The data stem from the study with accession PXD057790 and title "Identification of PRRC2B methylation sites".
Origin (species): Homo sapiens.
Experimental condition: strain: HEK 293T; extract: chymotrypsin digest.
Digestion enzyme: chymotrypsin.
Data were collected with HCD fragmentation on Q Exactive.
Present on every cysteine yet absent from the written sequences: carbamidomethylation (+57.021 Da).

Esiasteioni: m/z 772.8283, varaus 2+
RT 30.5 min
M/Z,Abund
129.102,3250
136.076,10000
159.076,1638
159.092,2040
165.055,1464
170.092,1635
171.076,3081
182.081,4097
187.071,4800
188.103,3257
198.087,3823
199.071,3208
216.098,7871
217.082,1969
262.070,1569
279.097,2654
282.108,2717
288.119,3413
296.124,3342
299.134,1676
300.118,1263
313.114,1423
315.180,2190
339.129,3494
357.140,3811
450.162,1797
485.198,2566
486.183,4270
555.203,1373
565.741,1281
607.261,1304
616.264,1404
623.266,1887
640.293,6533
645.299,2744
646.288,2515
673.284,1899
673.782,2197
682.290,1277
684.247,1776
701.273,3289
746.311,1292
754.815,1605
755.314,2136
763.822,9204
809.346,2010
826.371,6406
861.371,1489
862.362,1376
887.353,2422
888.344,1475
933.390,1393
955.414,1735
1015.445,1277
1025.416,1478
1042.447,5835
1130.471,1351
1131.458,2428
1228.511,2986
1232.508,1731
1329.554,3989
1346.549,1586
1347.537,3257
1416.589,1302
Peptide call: QSTGESEWKDTNY (confidence 99%)
Elemental formula: C65H93N17O27; Theoretical neutral mass: 1543.6427 Da; Cleavages seen: 9 of 12; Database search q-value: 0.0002; Protein match: Complement component 1 Q subcomponent-binding protein, mitochondrial (C1QBP, Q07021); Protein positions: 212-224; Order taken from the database: G4-E5, K9-T11
Labelled peaks: 136.076 -> immonium Y, 159.076 -> int TG, 159.092 -> immonium W, 182.081 -> y1, 187.071 -> int GE, 188.103 -> a2, 198.087 -> b2-H2O, 199.071 -> b2-NH3, 216.098 -> b2, 217.082 -> int ES, 279.097 -> y2-NH3, 288.119 -> int TGE, 296.124 -> y2, 299.134 -> b3-H2O, 300.118 -> b3-NH3, 315.180 -> int WK, 357.140 -> b4-NH3, 485.198 -> b5-H2O, 486.183 -> b5-NH3, 565.741 -> b10-H2O^2+, 616.264 -> b11-H2O^2+, 623.266 -> y5-NH3, 640.293 -> y5, 673.284 -> b12-H2O^2+, 673.782 -> b12-NH3^2+, 682.290 -> b12^2+, 701.273 -> b7-H2O, 763.822 -> precursor-H2O^2+, 809.346 -> y6-NH3, 826.371 -> y6, 887.353 -> b8-H2O, 888.344 -> b8-NH3, 955.414 -> y7, 1015.445 -> b9-H2O, 1025.416 -> y8-NH3, 1042.447 -> y8, 1130.471 -> b10-H2O, 1131.458 -> b10-NH3, 1228.511 -> y10, 1232.508 -> b11-NH3, 1329.554 -> y11, 1346.549 -> b12-NH3, 1416.589 -> y12